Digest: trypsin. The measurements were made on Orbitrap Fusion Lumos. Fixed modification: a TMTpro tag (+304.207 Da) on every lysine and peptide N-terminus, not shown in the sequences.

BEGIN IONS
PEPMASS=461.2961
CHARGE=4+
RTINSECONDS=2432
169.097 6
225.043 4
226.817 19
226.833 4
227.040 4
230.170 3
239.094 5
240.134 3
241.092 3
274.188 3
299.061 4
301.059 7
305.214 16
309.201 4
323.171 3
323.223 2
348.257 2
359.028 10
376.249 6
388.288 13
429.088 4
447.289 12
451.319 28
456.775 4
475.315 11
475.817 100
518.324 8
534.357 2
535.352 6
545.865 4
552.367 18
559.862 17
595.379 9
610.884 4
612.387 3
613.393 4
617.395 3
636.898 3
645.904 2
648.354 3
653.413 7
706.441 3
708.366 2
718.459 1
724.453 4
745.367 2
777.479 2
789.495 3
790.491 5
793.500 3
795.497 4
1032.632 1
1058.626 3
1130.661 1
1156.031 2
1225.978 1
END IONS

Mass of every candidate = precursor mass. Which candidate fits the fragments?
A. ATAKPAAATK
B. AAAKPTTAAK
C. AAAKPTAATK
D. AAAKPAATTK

Option D, AAAKPAATTK. Tally of matched b and y ions: 4 for A, 6 for B, 8 for C and 12 for D.

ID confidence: 99%
Identified fragments:
internal-PA: 169.097
internal-PAA: 240.134
whole tag: 305.214
a_1: 348.257
b_1: 376.249
b_2: 447.289
y_1: 451.319
b_4(2+): 475.817
b_3: 518.324
y_2-18: 534.357
y_2: 552.367
b_6(2+): 559.862
b_7(2+): 595.379
b_8-18(2+): 636.898
b_8(2+): 645.904
y_3: 653.413
y_4-18: 706.441
y_4: 724.453
y_5-18: 777.479
y_5: 795.497